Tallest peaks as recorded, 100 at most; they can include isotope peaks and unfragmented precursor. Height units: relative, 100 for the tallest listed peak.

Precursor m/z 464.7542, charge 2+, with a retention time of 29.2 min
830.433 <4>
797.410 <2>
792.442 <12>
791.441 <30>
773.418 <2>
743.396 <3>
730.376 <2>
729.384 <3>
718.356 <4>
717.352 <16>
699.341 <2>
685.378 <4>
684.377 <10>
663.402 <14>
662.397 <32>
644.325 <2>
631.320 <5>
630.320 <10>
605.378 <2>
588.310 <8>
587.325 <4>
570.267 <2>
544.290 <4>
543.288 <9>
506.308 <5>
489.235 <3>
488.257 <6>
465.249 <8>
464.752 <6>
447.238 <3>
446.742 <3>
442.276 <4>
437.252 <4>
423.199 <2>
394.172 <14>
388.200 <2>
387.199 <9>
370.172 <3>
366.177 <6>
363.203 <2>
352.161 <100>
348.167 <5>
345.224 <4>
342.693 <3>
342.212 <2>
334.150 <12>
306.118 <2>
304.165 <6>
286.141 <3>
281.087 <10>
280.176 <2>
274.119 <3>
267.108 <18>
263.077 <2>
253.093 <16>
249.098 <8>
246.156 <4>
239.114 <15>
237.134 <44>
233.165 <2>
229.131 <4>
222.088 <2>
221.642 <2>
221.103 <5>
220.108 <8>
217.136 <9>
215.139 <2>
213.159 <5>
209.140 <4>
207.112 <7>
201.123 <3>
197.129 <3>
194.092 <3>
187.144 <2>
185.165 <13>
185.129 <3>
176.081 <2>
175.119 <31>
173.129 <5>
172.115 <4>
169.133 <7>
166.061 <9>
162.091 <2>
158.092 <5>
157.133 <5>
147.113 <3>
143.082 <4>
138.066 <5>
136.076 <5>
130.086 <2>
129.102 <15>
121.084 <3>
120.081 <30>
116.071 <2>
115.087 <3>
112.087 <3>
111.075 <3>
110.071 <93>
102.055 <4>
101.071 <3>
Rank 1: HEGVFIAR 99%
Modifications: none | Molecular formula: C42H65N13O11 | Calculated monoisotopic mass: 927.4926 Da | Cleavages seen: 7 of 7 | Protein's organism: Drosophila melanogaster | Order taken from the database: none
Peak identities:
110.07 imm(H)
662.40 y6
175.12 y1
791.44 y7
120.08 imm(F)
267.11 b2
239.11 a2
663.40 y6 13C
792.44 y7 13C
249.10 b2-H2O
304.17 internal GVF
464.75 parent²⁺
506.31 y4
158.09 y1-NH3
102.06 imm(E)
246.16 y2
229.13 y2-NH3
111.08 imm(H) 13C
121.08 imm(F) 13C
112.09 imm(R-NH3)
286.14 internal EGV
306.12 b3-H2O
570.27 b5
423.20 b4
605.38 y5
342.21 y3-NH3

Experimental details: This one is from Drosophila melanogaster. The protein sample was treated with trypsin for digestion. Peptides were fragmented with HCD and the spectra were recorded on Q Exactive.